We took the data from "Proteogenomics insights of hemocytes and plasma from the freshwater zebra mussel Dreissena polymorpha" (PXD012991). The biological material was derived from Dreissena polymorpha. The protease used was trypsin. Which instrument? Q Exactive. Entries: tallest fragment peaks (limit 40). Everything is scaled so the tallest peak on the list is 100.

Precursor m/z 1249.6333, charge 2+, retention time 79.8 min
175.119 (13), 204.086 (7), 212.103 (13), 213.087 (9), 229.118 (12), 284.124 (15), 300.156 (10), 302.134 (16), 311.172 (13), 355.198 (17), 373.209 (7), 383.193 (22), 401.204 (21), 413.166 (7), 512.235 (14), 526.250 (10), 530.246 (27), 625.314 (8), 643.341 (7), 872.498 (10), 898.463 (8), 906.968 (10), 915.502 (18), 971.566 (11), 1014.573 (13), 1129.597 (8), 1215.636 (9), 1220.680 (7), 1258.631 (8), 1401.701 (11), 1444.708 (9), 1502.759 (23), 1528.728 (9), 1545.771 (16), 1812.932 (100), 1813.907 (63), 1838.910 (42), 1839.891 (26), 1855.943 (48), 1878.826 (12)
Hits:
1) ETAVEIPNVTWEDVGGLENVK(carb)R | 70%
2) something else | 30%
Precursor neutral mass: 2497.252 Da
Matched peaks:
ion	m/z
y16	1855.943
y16-NH3	1838.910
b5	530.246
b4-H2O	383.193
b4	401.204
y8	915.502
b3	302.134
y13	1545.771
b3-H2O	284.124
b5-H2O	512.235
y1	175.119
int(PN)	212.103
y9	1014.573
int(PNV)	311.172
int(VE)	229.118
int(AVE)	300.156
y13-NH3	1528.728
b2-H2O	213.087
y12	1444.708
b6-H2O	625.314
y10	1129.597
y11	1258.631
a4	373.209